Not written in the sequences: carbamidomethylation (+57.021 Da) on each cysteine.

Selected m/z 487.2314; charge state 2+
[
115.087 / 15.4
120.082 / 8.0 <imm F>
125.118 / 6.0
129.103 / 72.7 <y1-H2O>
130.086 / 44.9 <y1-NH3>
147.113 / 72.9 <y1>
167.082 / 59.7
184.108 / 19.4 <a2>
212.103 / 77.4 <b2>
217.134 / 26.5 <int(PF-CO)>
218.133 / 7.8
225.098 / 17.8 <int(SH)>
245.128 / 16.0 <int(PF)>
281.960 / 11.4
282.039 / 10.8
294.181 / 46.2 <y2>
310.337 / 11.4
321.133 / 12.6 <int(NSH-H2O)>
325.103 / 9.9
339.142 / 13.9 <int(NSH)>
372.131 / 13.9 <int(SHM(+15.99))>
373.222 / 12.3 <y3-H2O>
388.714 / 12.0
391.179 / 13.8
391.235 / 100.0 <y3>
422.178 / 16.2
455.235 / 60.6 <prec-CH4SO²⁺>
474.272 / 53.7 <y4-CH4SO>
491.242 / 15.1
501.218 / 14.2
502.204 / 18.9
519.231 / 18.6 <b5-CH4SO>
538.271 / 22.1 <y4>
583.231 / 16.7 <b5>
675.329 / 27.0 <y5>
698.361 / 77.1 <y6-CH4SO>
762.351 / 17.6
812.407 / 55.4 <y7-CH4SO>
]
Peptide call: PNSHM(+15.99)PFK (almost certain, 99%)
Molecular formula: C43H64N12O12S
Calculated mass: 972.4487 Da
Share of listed intensity explained: 79%
Bonds covered: 6 of 7
Taxon: Homo sapiens
Observed mass: 972.448 Da
Residues the ladder does not order: P1-N2

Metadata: The sample was obtained from Homo sapiens. Fragmentation method: HCD.